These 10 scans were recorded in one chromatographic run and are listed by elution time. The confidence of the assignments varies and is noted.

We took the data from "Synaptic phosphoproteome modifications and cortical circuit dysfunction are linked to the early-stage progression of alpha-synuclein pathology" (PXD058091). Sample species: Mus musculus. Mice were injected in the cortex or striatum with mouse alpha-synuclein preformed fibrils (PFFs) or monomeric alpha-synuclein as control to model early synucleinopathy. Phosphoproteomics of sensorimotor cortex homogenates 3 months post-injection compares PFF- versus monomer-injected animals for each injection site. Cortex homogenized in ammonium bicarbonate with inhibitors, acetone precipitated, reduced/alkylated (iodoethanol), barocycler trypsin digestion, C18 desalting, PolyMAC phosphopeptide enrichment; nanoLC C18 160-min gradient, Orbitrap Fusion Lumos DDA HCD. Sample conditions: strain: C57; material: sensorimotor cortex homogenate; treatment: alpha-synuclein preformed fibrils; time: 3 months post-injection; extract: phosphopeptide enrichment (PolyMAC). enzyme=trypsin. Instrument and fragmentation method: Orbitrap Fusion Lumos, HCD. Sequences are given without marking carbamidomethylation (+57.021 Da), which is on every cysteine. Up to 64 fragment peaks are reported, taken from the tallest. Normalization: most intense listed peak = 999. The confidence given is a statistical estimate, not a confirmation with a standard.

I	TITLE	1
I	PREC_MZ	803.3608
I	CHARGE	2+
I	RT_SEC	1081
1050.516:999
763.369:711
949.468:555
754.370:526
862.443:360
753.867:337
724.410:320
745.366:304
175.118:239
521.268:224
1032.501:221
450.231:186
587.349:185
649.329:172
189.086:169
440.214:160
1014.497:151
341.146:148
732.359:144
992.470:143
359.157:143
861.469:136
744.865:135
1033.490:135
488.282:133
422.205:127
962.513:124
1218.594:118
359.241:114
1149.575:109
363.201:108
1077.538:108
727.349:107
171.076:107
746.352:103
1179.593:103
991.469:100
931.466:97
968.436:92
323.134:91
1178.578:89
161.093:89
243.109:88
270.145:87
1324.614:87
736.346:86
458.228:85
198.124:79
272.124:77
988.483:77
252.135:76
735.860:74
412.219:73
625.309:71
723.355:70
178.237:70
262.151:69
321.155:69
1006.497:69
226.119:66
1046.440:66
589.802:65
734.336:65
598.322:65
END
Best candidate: TSTS[Phospho]VTSVNQASTSR (tentative, 55%); or TST[Phospho]SVTSVNQASTSR (tentative, 40%); or TS[Phospho]TSVTSVNQASTSR (doubtful, 5%)
Protein match: Gamma-aminobutyric acid type B receptor subunit 2 (Gabbr2, Q80T41); Species: Mus musculus; Measured neutral mass: 1604.707 Da
Fragment assignments under the best match:
mz,ion
161.093,a2
171.076,b2-18
175.118,y1
189.086,b2
243.109,internal NQ
262.151,y2
272.124,b3-18
359.157,b4-98
363.201,y3
450.231,y4
458.228,b5-98
521.268,y5
649.329,y6
745.366,b8-98
746.352,y7-17
754.370,parent-98(2+)
763.369,y7
862.443,y8
931.466,y9-18
949.468,y9
1032.501,y10-18
1033.490,y10-17
1050.516,y10
1149.575,y11
1218.594,y12-98

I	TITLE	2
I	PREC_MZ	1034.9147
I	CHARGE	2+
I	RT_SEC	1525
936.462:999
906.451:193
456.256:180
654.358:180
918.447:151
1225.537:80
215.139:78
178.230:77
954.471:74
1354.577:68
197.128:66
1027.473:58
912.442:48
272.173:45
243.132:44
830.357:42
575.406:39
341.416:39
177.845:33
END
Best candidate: ELESGTEES[Phospho]DEEPTPSPR (fairly confident, 85%)
Formula: C80H126N21O41P; Measured neutral mass: 2067.815 Da
Fragment assignments:
mz,ion
215.139,a2
243.132,b2
272.173,y2
456.256,y4
654.358,y6
912.442,y8
1027.473,y9
1225.537,y11-98
1354.577,y12-98

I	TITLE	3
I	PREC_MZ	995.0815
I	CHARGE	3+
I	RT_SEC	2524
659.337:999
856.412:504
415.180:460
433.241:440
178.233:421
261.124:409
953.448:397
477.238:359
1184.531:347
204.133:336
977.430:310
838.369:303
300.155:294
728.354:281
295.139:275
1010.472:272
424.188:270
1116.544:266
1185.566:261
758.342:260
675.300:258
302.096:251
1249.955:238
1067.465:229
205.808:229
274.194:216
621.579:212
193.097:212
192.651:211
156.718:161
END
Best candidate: LGEDPYYTENGGGQGYSSGPGAS[Phospho]PETQGK (fairly confident, 90%)
Formula: C123H180N33O52P; Protein match: Hematopoietic progenitor cell antigen CD34 (Cd34, Q64314); Species: Mus musculus; Measured neutral mass: 2982.223 Da
Fragment assignments:
mz,ion
204.133,y2
261.124,internal PY
300.155,b3
302.096,internal GED
415.180,b4
424.188,internal PYY
433.241,y4
477.238,y10-98(2+)
659.337,y6
675.300,b6
728.354,y7-98
838.369,b7
856.412,y9-98

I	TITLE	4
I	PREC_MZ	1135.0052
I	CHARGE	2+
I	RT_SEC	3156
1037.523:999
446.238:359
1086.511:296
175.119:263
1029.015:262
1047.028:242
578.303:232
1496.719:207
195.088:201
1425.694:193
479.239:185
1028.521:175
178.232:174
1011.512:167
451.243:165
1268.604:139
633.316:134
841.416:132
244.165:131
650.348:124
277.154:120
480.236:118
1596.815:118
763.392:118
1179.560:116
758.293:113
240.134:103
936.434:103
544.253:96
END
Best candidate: HGGGGIVANLS[Phospho]EQS[Phospho]LKDGVDR (fairly confident, 90%)
Formula: C87H147N29O38P2; Protein match: Protein phosphatase 1 regulatory subunit 7 (Ppp1r7, Q3UM45); Species: Mus musculus; Measured neutral mass: 2267.996 Da
Fragment assignments:
mz,ion
175.119,y1
195.088,b2
446.238,y4
451.243,a6
479.239,b6
578.303,b7
763.392,b9

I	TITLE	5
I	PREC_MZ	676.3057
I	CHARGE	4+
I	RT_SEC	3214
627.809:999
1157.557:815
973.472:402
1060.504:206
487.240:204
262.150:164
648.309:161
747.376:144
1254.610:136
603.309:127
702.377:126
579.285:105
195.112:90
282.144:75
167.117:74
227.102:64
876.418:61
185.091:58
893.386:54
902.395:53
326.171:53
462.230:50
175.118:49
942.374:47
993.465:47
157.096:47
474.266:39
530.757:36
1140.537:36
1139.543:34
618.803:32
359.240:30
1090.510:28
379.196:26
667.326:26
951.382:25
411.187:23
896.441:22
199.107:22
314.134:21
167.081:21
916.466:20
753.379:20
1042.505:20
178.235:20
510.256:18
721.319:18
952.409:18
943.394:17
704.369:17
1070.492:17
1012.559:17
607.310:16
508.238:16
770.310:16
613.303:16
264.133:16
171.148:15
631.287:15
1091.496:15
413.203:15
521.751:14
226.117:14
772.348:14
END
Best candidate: EGSVS[Phospho]PKEDGAHPADTQDVVEDALR (leaning, 65%); or EGS[Phospho]VSPKEDGAHPADTQDVVEDALR (doubtful, 20%); or EGSVSPKEDGAHPADT[Phospho]QDVVEDALR (doubtful, 5%)
Protein match: Thioredoxin-related transmembrane protein 4 (Tmx4, Q8C0L0); Species: Mus musculus; Measured neutral mass: 2701.194 Da
Fragment assignments under the best match:
mz,ion
175.118,y1
359.240,y3
474.266,y4
603.309,y5
702.377,y6
770.310,b15-18(2+)
902.395,b18-98(2+)
916.466,y8
942.374,b18-18(2+)
951.382,b18(2+)

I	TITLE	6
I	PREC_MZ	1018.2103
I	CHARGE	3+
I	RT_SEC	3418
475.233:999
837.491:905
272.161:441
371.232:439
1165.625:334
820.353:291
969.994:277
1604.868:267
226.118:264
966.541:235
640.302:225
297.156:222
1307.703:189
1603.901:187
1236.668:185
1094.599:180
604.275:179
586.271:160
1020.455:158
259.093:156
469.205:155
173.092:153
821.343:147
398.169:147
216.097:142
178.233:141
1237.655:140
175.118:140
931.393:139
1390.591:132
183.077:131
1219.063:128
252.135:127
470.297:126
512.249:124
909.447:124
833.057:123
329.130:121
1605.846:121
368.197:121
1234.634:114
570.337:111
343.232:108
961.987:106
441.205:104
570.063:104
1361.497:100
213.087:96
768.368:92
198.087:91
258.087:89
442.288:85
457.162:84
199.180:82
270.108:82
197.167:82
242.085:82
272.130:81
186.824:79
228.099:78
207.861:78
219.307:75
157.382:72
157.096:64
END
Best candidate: TAVVVPQSQAQPATAPQAAAAQEPGIQAPVR (fairly confident, 90%)
Formula: C132H218N40O43; Protein match: AP2 associated kinase 1 (Aak1, A0A571BDM4); Species: Mus musculus; Measured neutral mass: 3051.609 Da
Fragment assignments:
mz,ion
173.092,b2
175.118,y1
272.161,b3
297.156,internal AQP
343.232,a4
371.232,b4
441.205,internal PQSQ
470.297,b5
512.249,internal PQSQA
570.337,y5
640.302,internal PQSQAQ
837.491,y8
966.541,y9
1094.599,y10
1165.625,y11
1234.634,y25-18(2+)
1236.668,y12
1307.703,y13

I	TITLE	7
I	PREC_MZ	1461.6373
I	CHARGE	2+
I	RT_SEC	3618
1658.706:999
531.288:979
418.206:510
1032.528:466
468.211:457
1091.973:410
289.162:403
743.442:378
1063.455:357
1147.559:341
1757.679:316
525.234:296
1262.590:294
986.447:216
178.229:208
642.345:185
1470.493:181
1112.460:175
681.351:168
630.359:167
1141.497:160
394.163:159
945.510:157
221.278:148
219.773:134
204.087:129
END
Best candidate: LTGPSSVGPGPTDPDS[Phospho]DDDSSDLVIENR (fairly confident, 90%)
Formula: C116H185N32O54P; Protein match: Partitioning defective 6 homolog alpha (Pard6a, Q9Z101); Species: Mus musculus; Measured neutral mass: 2921.260 Da
Fragment assignments:
mz,ion
289.162,y2
418.206,y3
468.211,internal PGPTD
531.288,y4
630.359,y5
642.345,b7
681.351,b8-18
743.442,y6
945.510,y8
1032.528,y9
1063.455,y20-98(2+)
1091.973,y21-98(2+)
1112.460,y20(2+)
1141.497,y22-98(2+)
1147.559,y10
1262.590,y11
1658.706,y15-98
1757.679,b18-18

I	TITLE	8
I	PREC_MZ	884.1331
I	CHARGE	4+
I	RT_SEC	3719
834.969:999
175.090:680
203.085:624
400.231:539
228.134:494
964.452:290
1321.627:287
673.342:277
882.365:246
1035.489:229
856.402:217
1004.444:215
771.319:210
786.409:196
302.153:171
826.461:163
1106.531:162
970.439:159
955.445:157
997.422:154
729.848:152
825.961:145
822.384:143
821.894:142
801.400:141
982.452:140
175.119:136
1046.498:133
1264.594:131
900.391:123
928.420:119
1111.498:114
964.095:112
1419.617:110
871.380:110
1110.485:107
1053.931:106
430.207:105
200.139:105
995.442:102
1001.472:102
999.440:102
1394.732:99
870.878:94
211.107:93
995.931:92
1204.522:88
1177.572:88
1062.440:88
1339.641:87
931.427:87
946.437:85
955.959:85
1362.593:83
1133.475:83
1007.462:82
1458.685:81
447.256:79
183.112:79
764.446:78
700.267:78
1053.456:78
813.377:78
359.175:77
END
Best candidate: AMVQVSDQTMHSIPTS[Phospho]PSHGSAAAYQGFS[Phospho]PQR (leaning, 80%); or AMVQVSDQTMHSIPT[Phospho]SPSHGSAAAYQGFS[Phospho]PQR (doubtful, 10%)
Protein match: Pleckstrin homology domain containing, family A member 5 (Plekha5, E9Q6H8); Species: Mus musculus; Measured neutral mass: 3532.503 Da
Fragment assignments under the best match:
mz,ion
175.090,a2
175.119,y1
200.139,internal VQ-28
203.085,b2
228.134,internal VQ
302.153,b3
359.175,internal MVQ
400.231,y3
430.207,b4
673.342,y6-98
729.848,y14-98(2+)
771.319,y6
801.400,y7-98
821.894,y16-98(2+)
870.878,y16(2+)
871.380,y16(2+) 13C
964.452,y8-98
1004.444,y19-98(2+)
1035.489,y9-98
1062.440,y8
1106.531,y10-98
1133.475,y9
1177.572,y11-98
1204.522,y10
1264.594,y12-98
1321.627,y13-98
1362.593,y12
1419.617,y13
1458.685,y14-98

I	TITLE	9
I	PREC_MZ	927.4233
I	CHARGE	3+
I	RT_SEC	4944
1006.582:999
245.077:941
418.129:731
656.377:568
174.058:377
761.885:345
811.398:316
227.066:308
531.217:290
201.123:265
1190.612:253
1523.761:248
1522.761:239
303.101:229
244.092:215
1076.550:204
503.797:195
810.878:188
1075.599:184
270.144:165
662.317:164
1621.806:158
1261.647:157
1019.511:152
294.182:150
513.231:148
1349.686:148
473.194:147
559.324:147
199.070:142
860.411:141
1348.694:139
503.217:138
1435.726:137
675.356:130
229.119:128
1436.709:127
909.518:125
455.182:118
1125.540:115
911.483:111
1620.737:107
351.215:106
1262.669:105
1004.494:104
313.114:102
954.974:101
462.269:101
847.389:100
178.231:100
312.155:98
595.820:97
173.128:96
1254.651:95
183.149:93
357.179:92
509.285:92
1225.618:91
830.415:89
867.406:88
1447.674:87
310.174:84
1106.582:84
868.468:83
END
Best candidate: [Acetyl]-MEDIDQSSLVSSSADS[Phospho]PPRPPPAFK (confident, 99%)
Formula: C116H183N30O45PS; Protein match: Reticulon-4 (Rtn4, Q99P72); Species: Mus musculus; Measured neutral mass: 2779.248 Da
Fragment assignments:
mz,ion
173.128,internal SL-28
174.058,b1
201.123,internal SL
227.066,internal ED-18
229.119,internal DI
244.092,internal DQ
245.077,internal ED
294.182,y2
303.101,b2
351.215,internal PPR
357.179,internal IDQ
418.129,b3
462.269,y4
503.217,a4
503.797,y9(2+)
531.217,b4
559.324,y5
595.820,y11-98(2+)
656.377,y6
761.885,y15-98(2+)
810.878,y15(2+)
860.411,y16(2+)
909.518,y8
911.483,y18-98(2+)
1006.582,y9
1075.599,y10-98
1076.550,y21-98(2+)
1125.540,y21(2+)
1190.612,y11-98
1348.694,y13-98
1349.686,y13-98 13C
1435.726,y14-98
1522.761,y15-98
1523.761,y15-98 13C
1620.737,y15

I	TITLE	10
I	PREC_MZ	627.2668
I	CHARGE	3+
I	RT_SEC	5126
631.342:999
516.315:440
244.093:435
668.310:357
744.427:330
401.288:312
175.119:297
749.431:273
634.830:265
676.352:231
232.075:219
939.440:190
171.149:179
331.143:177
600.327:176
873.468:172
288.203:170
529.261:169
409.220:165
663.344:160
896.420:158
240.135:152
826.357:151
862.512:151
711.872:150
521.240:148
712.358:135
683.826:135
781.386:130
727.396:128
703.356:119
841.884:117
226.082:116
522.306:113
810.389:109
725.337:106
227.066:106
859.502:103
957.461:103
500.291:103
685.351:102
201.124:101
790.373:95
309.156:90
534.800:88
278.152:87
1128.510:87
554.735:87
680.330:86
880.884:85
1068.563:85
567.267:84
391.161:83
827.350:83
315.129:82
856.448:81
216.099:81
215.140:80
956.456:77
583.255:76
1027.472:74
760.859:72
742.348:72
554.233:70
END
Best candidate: DQATS[Phospho]MS[Phospho]HINLLFSR (fairly confident, 90%); or DQAT[Phospho]SMS[Phospho]HINLLFSR (doubtful, 5%)
Formula: C73H120N22O30P2S; Protein match: Family with sequence similarity 171, member A1 (Fam171a1, A2ATK9); Species: Mus musculus; Measured neutral mass: 1878.779 Da
Fragment assignments under the best match:
mz,ion
175.119,y1
216.099,a2
226.082,b2-18
227.066,b2-17
244.093,b2
315.129,b3
409.220,y3
500.291,y8(2+)
522.306,y4
534.800,y9-98(2+)
600.327,y10-98(2+)
683.826,y11-98(2+)
749.431,y6
862.512,y7